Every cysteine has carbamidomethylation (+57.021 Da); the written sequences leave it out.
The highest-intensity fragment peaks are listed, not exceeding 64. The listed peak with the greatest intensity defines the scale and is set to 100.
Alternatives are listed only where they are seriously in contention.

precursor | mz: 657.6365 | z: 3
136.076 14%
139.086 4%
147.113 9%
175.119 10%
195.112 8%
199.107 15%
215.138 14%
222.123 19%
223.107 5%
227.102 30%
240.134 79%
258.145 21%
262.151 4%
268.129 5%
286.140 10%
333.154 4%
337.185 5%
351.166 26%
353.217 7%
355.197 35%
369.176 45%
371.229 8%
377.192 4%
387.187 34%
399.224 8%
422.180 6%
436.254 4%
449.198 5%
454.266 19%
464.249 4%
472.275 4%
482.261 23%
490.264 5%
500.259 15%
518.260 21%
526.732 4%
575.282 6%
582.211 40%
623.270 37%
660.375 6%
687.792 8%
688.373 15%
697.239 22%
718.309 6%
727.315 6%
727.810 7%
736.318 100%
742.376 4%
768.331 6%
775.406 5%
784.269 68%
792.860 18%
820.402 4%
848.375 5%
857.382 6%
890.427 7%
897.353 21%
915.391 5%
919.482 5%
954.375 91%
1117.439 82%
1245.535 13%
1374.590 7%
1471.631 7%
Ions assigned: immonium Y (136.076), y1 (175.119), int(PE-CO) (199.107), int(PE) (227.102), b2-H2O (240.134), b2 (258.145), y2 (262.151), int(PEK-H2O) (337.185), int(KEI-H2O) (353.217), int(PEK) (355.197), b3-H2O (369.176), int(KEI) (371.229), b3 (387.187), y3 (422.180), b4-H2O (482.261), b8-H2O++ (500.259), int(PEKY) (518.260), int(PEKYG) (575.282), y4 (582.211), y10++ (623.270), y11++ (687.792), y5 (697.239), y12-H2O++ (727.315), y12-NH3++ (727.810), y12++ (736.318), y6 (784.269), y13++ (792.860), y14-H2O++ (848.375), y14++ (857.382), y7 (897.353), y8 (954.375), y9 (1117.439), y10 (1245.535), y12 (1471.631)
Top candidate: EKEIPEKYGLSDCCSR
Estimated confidence: 0.99
PTMs: only the fixed ones; Chemical formula: C81H131N23O30S2; Theoretical neutral mass: 1969.8874 Da; Bond coverage: 14 of 15; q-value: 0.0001; Neutral mass: 1969.888 Da

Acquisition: Protease used: trypsin.